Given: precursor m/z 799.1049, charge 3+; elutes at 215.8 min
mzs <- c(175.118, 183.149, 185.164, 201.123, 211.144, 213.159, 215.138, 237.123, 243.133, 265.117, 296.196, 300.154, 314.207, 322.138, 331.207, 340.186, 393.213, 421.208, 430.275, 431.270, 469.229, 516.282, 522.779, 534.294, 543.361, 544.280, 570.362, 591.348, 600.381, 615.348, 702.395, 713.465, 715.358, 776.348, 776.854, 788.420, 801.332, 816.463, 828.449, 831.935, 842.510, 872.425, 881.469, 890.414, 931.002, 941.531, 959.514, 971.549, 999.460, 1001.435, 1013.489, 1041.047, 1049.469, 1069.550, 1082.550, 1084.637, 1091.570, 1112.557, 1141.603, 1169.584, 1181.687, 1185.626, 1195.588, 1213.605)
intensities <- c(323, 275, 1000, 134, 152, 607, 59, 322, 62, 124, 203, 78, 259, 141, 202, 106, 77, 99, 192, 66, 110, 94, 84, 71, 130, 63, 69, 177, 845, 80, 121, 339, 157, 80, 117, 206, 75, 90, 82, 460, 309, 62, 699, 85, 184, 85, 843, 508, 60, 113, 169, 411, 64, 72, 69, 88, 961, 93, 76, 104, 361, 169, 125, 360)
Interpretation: LITYSVAAGDTTPIQEIGIVGVR and a sodium ion in place of a proton (+21.982 Da), position not fixed by the fragments
Estimated confidence: tentative
Neutral mass: 2394.293 Da
Ions assigned:
* 600.381 = y6
* 713.465 = y7
* 175.118 = y1
* 842.510 = y8
* 331.207 = y3
* 430.275 = y4
* 1013.489 = b10
* 543.361 = y5
* 1141.603 = y22++

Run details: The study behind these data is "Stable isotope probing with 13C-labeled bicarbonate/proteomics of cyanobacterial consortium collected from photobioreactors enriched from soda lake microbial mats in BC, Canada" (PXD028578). The sample: organism: cyanobacterial consortium (Candidatus Phormidium alkaliphilum with heterotrophic bacteria); material: cell pellet; treatment: 13C-bicarbonate (2% 13C); setting: stirred photobioreactor, 16:8 h light:dark. The protease used was trypsin. Instrument: Q Exactive; fragmentation: HCD.